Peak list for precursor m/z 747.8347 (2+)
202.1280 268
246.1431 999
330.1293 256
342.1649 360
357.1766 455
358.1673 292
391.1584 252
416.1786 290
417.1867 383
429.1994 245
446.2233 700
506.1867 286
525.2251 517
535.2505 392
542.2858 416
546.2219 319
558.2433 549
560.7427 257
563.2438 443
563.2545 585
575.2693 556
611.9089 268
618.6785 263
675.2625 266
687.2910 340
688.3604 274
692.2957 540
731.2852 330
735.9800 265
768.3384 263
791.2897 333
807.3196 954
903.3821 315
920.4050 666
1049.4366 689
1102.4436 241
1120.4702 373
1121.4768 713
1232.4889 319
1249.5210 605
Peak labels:
m/z 246.14: y2 +VQ
m/z 446.22: y4 +AE
m/z 575.27: y5 +E
m/z 688.36: y6 +L
m/z 416.18: b4
m/z 563.24: b5 +F
m/z 692.30: b6 +E
m/z 807.32: b7 +D
m/z 920.41: b8 +L
m/z 1049.44: b9 +E
m/z 1120.47: b10 +A
m/z 1249.52: b11 +E
m/z 357.18: y3-H2O
m/z 358.17: y3-NH3
m/z 429.20: y4-NH3
m/z 558.24: y5-NH3
m/z 546.22: b5-NH3
m/z 675.26: b6-NH3
m/z 903.38: b8-NH3
m/z 1232.49: b11-NH3
m/z 535.25: a5
m/z 330.13: internal EAE
m/z 391.16: internal ENF
m/z 506.19: internal NFED
Assignment: ATENFEDLEAEVQ [99%]
Precursor error: +1.8 ppm
Explained intensity: 66%
Backbone bonds with an ion: 8 of 12
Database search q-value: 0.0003
Protein: Atypical kinase COQ8A, mitochondrial (Coq8a, Q60936)
Protein positions: 69-81
Organism: Mus musculus
Precursor neutral mass: 1493.655 Da

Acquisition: The sample material stems from Mus musculus. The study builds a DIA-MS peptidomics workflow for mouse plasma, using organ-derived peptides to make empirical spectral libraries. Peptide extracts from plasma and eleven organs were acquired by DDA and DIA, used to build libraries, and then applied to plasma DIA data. Recorded for this sample: material: muscle; extract: endogenous peptide extract. Was there a digestion step? No, the peptides were measured without protease treatment. The instrument was timsTOF HT.